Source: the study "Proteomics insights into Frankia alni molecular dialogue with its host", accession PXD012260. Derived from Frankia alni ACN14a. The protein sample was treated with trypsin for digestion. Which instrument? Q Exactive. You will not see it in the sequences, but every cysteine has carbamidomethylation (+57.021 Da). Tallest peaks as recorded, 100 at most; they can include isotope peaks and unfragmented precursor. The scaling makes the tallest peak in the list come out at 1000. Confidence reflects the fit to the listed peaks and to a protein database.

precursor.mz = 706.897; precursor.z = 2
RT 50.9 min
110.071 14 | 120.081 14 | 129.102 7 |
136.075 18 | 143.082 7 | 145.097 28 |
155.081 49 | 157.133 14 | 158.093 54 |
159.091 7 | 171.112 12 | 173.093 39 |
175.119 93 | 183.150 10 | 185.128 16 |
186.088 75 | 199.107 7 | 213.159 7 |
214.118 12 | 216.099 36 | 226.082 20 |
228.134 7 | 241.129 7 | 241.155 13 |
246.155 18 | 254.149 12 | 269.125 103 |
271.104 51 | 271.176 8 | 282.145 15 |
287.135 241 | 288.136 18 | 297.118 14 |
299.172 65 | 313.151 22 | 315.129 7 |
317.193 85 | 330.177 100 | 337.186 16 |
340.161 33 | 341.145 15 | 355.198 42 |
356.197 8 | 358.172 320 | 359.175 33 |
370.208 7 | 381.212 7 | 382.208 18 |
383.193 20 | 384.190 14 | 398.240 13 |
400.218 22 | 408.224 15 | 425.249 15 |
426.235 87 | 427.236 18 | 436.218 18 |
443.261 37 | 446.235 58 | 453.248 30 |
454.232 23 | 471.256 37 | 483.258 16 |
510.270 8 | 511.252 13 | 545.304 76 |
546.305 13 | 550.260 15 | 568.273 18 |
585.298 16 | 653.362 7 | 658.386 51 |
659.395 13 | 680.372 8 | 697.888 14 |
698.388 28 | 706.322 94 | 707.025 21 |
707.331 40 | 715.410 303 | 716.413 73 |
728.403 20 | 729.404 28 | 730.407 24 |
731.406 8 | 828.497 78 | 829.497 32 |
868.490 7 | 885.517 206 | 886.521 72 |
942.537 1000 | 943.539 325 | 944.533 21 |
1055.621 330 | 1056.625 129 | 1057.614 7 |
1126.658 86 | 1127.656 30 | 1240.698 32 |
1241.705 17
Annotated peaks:
175.119,y1
246.155,y2
317.193,y3
446.235,y4
545.304,y5
658.386,y6
715.410,y7
828.497,y8
885.517,y9
443.261,y9 2+
942.537,y10
1055.621,y11
1126.658,y12
1240.698,y13
173.093,b2
287.135,b3
358.172,b4
471.256,b5
585.298,b7
698.388,b8
868.490,b10
158.093,y1-NH3
155.081,b2-H2O
269.125,b3-H2O
340.161,b4-H2O
341.145,b4-NH3
453.248,b5-H2O
454.232,b5-NH3
510.270,b6-H2O
511.252,b6-NH3
568.273,b7-NH3
680.372,b8-H2O
145.097,a2
330.177,a4
697.888,parent-H2O 2+
143.082,internal-AA
157.133,internal-AL-CO
171.112,internal-LG
185.128,internal-AL
186.088,internal-NA
213.159,internal-LV
216.099,internal-TN
228.134,internal-LGG
299.172,internal-NAL
400.218,internal-TNAL
288.136,b3 isotope
359.175,b4 isotope
546.305,y5 isotope
659.395,y6 isotope
716.413,y7 isotope
829.497,y8 isotope
886.521,y9 isotope
943.539,y10 isotope
1056.625,y11 isotope
1127.656,y12 isotope
1241.705,y13 isotope
Likeliest peptide: ATNALGGLGLVEAAR
Probability correct: 99%
Modifications: none
Molecular formula: C60H105N19O20
Calculated mass: 1411.7783 Da
Matched intensity: 84%
Backbone bonds with an ion: 13 of 14
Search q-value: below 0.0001
Protein: Adrenodoxin reductase (FRAAL2849, Q0RLW0)
Observed mass: 1411.779 Da
Residues whose order the peaks leave open: A1-T2